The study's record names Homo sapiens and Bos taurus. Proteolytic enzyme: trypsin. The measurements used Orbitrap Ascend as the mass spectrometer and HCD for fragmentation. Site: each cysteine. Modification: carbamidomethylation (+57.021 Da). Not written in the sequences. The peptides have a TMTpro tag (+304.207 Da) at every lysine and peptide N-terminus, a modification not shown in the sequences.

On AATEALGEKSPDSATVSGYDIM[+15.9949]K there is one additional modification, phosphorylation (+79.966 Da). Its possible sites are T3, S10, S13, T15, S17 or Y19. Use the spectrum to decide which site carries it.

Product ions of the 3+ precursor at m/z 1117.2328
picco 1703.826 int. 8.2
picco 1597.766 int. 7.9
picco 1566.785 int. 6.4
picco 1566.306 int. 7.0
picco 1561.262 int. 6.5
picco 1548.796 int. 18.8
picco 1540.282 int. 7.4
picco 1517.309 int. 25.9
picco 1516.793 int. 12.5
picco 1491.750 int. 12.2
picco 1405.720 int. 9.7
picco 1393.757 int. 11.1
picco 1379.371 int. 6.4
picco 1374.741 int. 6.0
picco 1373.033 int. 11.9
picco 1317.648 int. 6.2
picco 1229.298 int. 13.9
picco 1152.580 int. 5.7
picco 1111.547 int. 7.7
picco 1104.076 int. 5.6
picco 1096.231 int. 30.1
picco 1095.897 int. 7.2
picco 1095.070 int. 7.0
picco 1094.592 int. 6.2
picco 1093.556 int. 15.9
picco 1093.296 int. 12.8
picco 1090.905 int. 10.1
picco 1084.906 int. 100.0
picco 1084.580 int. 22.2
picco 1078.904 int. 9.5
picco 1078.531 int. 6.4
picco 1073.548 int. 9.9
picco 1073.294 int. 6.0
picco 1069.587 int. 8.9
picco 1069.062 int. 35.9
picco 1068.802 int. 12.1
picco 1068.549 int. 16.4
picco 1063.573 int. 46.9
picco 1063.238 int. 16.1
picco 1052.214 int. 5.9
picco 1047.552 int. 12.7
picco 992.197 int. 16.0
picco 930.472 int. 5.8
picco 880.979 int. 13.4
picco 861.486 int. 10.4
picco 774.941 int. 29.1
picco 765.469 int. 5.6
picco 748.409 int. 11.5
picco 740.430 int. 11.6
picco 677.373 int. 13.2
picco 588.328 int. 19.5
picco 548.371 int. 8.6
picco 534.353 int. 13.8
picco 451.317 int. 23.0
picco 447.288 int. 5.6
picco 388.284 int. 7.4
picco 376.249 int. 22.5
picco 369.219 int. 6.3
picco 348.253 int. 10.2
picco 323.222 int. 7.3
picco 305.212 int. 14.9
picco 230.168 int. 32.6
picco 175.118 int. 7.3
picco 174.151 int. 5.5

The fragment evidence, y11+ at 1491.750 and y13+ at 1703.826, agrees with S10 but not with S13. y11+ at 1491.750 and y13+ at 1703.826 can be matched with the modification on S10, but not with it on T15. What is seen for b4+ at 677.373, b9++ at 740.430 and b8+ at 1047.552 fits S10 and does not fit T3. With the modification at S10, the peptide reads AATEALGEKS[+79.9663]PDSATVSGYDIM[+15.9949]K.

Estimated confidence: firm, 99%
Fragment matches: b10-H3PO4++ 774.941 | y1+ 451.317 | b1+ 376.249 | precursor-H3PO4+++ 1084.580 | tag ion 305.212 | y2-CH4SO+ 534.353 | b12-H3PO4++ 880.979 | b4+ 677.373 | b8+ 1047.552 | y11+ 1491.750 | b9++ 740.430 | b5+ 748.409 | b6+ 861.486 | a1+ 348.253 | y13+ 1703.826 | precursor-NH3+++ 1111.547 | precursor-CH4SO+++ 1095.897 | b17++ 1152.580 | b2+ 447.288